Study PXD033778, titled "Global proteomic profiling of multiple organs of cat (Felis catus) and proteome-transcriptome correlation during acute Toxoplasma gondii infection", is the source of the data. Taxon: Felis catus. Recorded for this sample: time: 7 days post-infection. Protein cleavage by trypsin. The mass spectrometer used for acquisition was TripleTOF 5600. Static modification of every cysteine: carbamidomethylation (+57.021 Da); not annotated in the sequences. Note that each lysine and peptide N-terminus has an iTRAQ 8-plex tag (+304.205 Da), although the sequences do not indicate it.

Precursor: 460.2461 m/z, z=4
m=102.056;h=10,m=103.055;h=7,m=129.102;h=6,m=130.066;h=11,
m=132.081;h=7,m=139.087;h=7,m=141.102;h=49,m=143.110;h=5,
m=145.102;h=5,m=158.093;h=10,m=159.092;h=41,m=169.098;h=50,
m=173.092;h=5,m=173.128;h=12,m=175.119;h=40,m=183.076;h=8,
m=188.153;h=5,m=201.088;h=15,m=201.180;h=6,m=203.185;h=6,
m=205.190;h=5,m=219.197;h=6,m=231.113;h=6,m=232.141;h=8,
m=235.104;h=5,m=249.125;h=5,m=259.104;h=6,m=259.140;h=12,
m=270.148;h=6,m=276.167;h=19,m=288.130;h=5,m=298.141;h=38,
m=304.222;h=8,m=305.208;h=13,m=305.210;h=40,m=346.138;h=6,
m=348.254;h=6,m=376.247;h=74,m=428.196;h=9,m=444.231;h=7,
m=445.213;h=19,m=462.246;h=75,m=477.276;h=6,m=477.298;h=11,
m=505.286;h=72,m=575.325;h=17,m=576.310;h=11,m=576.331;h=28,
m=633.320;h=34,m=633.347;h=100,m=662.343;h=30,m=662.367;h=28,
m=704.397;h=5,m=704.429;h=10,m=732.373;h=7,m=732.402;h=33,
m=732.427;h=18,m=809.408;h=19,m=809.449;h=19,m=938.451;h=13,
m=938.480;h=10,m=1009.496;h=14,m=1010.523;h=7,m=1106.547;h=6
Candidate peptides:
1) AEAGVPAEFSIWTR (0.99)
Modified residues: only the fixed ones
Matched intensity: 71%
Organism: Felis catus
Observed mass: 1836.955 Da
Order not fixed by the main ion series: E8-F9
Peak assignments:
m=102.056;h=10 <Imm-E>,m=103.055;h=7 <unassigned>,m=129.102;h=6 <unassigned>,m=130.066;h=11 <unassigned>,
m=132.081;h=7 <unassigned>,m=139.087;h=7 <unassigned>,m=141.102;h=49 <PA-28 internal>,m=143.110;h=5 <unassigned>,
m=145.102;h=5 <unassigned>,m=158.093;h=10 <y1-17>,m=159.092;h=41 <Imm-W>,m=169.098;h=50 <PA internal>,
m=173.092;h=5 <EA-28 internal>,m=173.128;h=12 <unassigned>,m=175.119;h=40 <y1>,m=183.076;h=8 <EA-18 internal>,
m=188.153;h=5 <unassigned>,m=201.088;h=15 <EA internal>,m=201.180;h=6 <unassigned>,m=203.185;h=6 <unassigned>,
m=205.190;h=5 <unassigned>,m=219.197;h=6 <unassigned>,m=231.113;h=6 <unassigned>,m=232.141;h=8 <unassigned>,
m=235.104;h=5 <unassigned>,m=249.125;h=5 <unassigned>,m=259.104;h=6 <unassigned>,m=259.140;h=12 <y2-17>,
m=270.148;h=6 <unassigned>,m=276.167;h=19 <y2>,m=288.130;h=5 <unassigned>,m=298.141;h=38 <PAE internal>,
m=304.222;h=8 <unassigned>,m=305.208;h=13 <unassigned>,m=305.210;h=40 <whole tag>,m=346.138;h=6 <unassigned>,
m=348.254;h=6 <a1>,m=376.247;h=74 <b1>,m=428.196;h=9 <unassigned>,m=444.231;h=7 <y3-18>,
m=445.213;h=19 <y3-17>,m=462.246;h=75 <y3>,m=477.276;h=6 <unassigned>,m=477.298;h=11 <a2>,
m=505.286;h=72 <b2>,m=575.325;h=17 <y4>,m=576.310;h=11 <unassigned>,m=576.331;h=28 <b3>,
m=633.320;h=34 <unassigned>,m=633.347;h=100 <b4>,m=662.343;h=30 <unassigned>,m=662.367;h=28 <y5>,
m=704.397;h=5 <unassigned>,m=704.429;h=10 <a5>,m=732.373;h=7 <unassigned>,m=732.402;h=33 <unassigned>,
m=732.427;h=18 <b5>,m=809.408;h=19 <unassigned>,m=809.449;h=19 <unassigned>,m=938.451;h=13 <unassigned>,
m=938.480;h=10 <y7>,m=1009.496;h=14 <y8>,m=1010.523;h=7 <unassigned>,m=1106.547;h=6 <y9>